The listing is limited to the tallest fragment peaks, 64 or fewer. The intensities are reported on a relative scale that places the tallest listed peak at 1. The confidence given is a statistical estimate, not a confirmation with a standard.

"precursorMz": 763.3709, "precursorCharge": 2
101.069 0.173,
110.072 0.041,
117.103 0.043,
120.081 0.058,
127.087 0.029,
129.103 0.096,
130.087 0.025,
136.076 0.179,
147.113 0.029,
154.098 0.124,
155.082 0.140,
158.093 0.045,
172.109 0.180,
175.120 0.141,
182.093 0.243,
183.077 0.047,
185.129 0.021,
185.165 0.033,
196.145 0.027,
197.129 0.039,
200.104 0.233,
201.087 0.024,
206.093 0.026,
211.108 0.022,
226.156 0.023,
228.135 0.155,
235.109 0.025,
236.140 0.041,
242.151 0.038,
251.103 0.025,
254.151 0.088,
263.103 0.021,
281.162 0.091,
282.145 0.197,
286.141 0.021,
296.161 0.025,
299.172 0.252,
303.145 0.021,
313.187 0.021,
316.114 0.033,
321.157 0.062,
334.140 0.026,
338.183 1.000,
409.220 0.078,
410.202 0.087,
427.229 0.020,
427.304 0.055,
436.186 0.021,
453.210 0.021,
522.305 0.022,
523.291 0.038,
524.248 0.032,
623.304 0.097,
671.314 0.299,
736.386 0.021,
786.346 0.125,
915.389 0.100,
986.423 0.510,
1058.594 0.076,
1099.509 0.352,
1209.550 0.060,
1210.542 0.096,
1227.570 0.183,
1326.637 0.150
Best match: QAVQLAEDFADYR
Match probability: 99%
Next best: none
Modifications: none
Formula: C67H100N18O23
Matched intensity: 82%
Bond coverage: 11 of 12
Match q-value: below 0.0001
Interpreted peaks:
338.183  y2
986.423  y8
1099.509  y9
671.314  y5
299.172  b3
182.093  b2-H2O
200.104  b2
282.145  b3-NH3
1227.570  y10
172.109  a2
136.076  Imm-Y
101.069  a1
228.135  internal VQ
1326.637  y11
175.120  y1
786.346  y6
915.389  y7
1210.542  y10-NH3
281.162  b3-H2O
410.202  b4-NH3
409.220  b4-H2O
321.157  y2-NH3
1209.550  y10-H2O
120.081  Imm-F
183.077  b2-NH3
158.093  y1-NH3
242.151  internal QL
523.291  b5-NH3
316.114  internal AED
524.248  y4
334.140  internal DFA
235.109  internal DF-CO
201.087  internal AE
522.305  b5-H2O
436.186  y3-NH3
263.103  internal DF
453.210  y3
313.187  internal QLA
185.129  internal LA
427.229  b4
Probable co-eluting peptide: GDIYKGELQLIPPKLPESYK (3+, m/z 763.43): y1 147.113, b3 286.141, y5 623.304, y6 736.386, y9 1058.594

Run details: Cleavage enzyme: trypsin. Mass spectrometer: Q Exactive.